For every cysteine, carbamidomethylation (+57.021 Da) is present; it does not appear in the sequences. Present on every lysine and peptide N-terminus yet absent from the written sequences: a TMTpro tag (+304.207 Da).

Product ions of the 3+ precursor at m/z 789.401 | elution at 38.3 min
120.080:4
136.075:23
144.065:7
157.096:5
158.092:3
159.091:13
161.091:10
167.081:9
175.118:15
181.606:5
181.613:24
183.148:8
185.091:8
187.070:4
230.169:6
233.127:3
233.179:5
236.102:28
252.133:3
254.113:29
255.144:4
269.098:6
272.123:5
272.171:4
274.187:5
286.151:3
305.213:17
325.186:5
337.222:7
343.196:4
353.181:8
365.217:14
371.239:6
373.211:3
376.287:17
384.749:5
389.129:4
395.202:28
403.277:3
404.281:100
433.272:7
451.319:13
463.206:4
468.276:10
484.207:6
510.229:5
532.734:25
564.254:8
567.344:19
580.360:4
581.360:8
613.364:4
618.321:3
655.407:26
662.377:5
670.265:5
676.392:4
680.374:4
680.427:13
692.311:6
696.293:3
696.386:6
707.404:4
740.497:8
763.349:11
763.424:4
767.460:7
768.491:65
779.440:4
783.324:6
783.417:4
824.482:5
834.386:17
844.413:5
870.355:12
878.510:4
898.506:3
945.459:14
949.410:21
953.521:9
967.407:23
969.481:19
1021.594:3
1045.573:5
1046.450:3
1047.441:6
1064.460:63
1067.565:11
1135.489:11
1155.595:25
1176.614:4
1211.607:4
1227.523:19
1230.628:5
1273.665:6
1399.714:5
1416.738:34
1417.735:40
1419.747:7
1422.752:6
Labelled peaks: 136.08 [Imm-Y], 158.09 [y1-NH3], 175.12 [y1], 274.19 [y2], 305.21 [cleaved tag], 371.24 [y3], 468.28 [b1], 581.36 [b2], 696.39 [b3], 783.42 [b4], 844.41 [y7], 945.46 [y8], 969.48 [b6], 1155.60 [y10], 1211.61 [b8]
Assignment: YIDSADLEPITSQEEPVR, 90%
PTMs: only the fixed ones; Monoisotopic mass: 2365.1974 Da; Observed mass: 2365.181 Da
Probably co-isolated: VPPGLPSSVYPPSSGEDYGR, 3+, precursor 789.07. Ions: 395.20 [y3], 510.23 [y4], 655.41 [b4], 696.29 [y6], 768.49 [b5], 783.32 [y7], 870.36 [y8], 967.41 [y9], 1064.46 [y10], 1227.52 [y11]

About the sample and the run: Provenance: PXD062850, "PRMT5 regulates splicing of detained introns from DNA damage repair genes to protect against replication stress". Species sampled: Homo sapiens. The sample: material: Merkel cell carcinoma cells. Protein digestion was performed with trypsin. Fragmentation: HCD; instrument: Orbitrap Eclipse.